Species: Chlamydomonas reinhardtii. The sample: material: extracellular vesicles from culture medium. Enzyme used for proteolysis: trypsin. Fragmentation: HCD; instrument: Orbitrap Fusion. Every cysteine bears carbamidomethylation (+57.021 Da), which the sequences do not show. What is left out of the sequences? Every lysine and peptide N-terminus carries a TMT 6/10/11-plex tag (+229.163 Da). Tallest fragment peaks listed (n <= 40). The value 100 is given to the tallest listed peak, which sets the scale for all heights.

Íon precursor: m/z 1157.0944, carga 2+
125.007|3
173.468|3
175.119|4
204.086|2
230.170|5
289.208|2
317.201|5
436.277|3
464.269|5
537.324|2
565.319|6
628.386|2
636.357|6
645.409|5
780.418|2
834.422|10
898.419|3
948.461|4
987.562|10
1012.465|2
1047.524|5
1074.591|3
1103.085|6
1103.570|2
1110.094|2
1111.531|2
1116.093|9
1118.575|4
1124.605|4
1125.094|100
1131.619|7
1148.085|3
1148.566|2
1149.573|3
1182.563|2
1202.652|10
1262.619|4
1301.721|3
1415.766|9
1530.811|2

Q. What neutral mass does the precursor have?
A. The value is 2312.174 Da, the product of (m/z − 1.00728) and 2.

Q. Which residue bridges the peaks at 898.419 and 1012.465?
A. The gap equals 114.046 and corresponds to asparagine (N), which has a residue mass of 114.043.

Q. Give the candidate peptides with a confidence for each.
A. SFTAM[Oxidation]DNVAGSPSGTPLFIR
Confidence: firm

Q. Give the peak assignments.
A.
| m/z | ion |
|---|---|
| 175.119 | y1 |
| 645.409 | y5 |
| 987.562 | y9 |
| 1074.591 | y10 |
| 1131.619 | y11 |
| 1202.652 | y12 |
| 1301.721 | y13 |
| 1415.766 | y14 |
| 317.201 | b1 |
| 464.269 | b2 |
| 565.319 | b3 |
| 636.357 | b4 |
| 898.419 | b6 |
| 1012.465 | b7 |
| 1111.531 | b8 |
| 1182.563 | b9 |
| 628.386 | y5-17 |
| 834.422 | b6-64 |
| 948.461 | b7-64 |
| 1118.575 | b9-64 |
| 1262.619 | b11-64 |
| 289.208 | a1 |
| 436.277 | a2 |
| 537.324 | a3 |
| 1125.094 | precursor-64^2 |
| 1148.085 | precursor-18^2 |
| 230.170 | tag ion |

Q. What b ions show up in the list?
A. b1, b2, b3, b4, b6, b7, b8 and b9.